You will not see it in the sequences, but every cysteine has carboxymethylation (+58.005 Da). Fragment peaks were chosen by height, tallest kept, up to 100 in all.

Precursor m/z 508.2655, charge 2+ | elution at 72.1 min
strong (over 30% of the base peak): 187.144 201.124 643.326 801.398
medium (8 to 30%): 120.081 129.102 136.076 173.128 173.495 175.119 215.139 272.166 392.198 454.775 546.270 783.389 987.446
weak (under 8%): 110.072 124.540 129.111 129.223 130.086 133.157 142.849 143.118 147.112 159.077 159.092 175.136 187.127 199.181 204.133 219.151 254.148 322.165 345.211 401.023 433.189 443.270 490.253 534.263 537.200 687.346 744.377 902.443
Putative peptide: TLGTPLCPR
Chance of being right: 99%
Runners-up: none
Modified residues: only the fixed ones
Chemical formula: C43H74N12O14S
Precursor error: -0.4 ppm
Explained intensity: 60%
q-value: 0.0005
Protein match: WD repeat-containing protein 20 (WDR20, Q8TBZ3)
Residues: 508-516
Organism: Homo sapiens
Residues whose order the peaks leave open: T1-L2, C7-P8
Peak assignments: 187.144 is a2; 801.398 is y7; 643.326 is y5; 215.139 is b2; 272.166 is b3; 175.119 is y1; 783.389 is y7-H2O; 392.198 is y7-H2O 2+; 546.270 is y4; 744.377 is y6; 322.165 is y5 2+; 433.189 is y3; 254.148 is b3-H2O; 159.077 is int(GT)

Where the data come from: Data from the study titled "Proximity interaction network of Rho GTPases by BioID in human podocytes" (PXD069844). The sample was sourced from Homo sapiens. The digest was prepared with trypsin. The mass spectrometer used for acquisition was Orbitrap Fusion.